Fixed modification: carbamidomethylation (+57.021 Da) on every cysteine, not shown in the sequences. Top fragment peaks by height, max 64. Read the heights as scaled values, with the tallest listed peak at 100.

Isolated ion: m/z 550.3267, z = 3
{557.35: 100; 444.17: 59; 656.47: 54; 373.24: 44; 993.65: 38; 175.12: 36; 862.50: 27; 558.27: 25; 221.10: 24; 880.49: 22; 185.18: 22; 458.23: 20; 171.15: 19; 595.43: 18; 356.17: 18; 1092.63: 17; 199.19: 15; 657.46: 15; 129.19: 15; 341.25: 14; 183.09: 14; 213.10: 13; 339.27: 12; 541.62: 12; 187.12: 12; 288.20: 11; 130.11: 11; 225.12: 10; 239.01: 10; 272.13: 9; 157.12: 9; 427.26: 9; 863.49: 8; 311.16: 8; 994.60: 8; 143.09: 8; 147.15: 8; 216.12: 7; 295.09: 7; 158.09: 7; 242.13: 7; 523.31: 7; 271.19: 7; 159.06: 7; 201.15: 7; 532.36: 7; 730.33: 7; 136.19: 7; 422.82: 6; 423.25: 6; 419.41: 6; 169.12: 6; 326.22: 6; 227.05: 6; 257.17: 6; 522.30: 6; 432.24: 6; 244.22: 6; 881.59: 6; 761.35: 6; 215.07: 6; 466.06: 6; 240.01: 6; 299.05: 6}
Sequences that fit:
  KPIQAGPSTLVLAPTR, very high, 99%
Elemental formula: C74H129N21O21 | Error: -5.4 ppm | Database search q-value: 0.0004 | From protein: RNA helicase (AB1Y20_004326, A0AB34IXT6) | Species: Prymnesium parvum | Observed mass: 1647.958 Da
Fragment ions: 157.12 -> y_1-H2O | 175.12 -> y_1 | 187.12 -> y_3++ | 311.16 -> a_3 | 339.27 -> b_3 | 356.17 -> y_3-NH3 | 373.24 -> y_3 | 444.17 -> y_4 | 557.35 -> y_5 | 558.27 -> y_5 iso1 | 595.43 -> b_6 | 656.47 -> y_6 | 657.46 -> y_6 iso1 | 862.50 -> b_9-H2O | 863.49 -> b_9-H2O iso1 | 880.49 -> b_9 | 881.59 -> b_9 iso1 | 993.65 -> b_10 | 994.60 -> b_10 iso1 | 1092.63 -> b_11

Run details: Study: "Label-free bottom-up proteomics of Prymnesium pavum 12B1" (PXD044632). Derived from Prymnesium parvum. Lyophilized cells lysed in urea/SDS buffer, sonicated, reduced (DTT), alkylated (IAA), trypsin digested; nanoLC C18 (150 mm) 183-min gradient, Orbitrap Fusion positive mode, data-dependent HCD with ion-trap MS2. The sample: strain: 12B1; material: lyophilized cell pellet; extract: tryptic peptides (urea/SDS lysate). The protein sample was treated with trypsin for digestion. The peptide ions were fragmented by HCD; the mass spectrometer was Orbitrap Fusion. Fragment masses are of low resolution, good to about 0.5 m/z.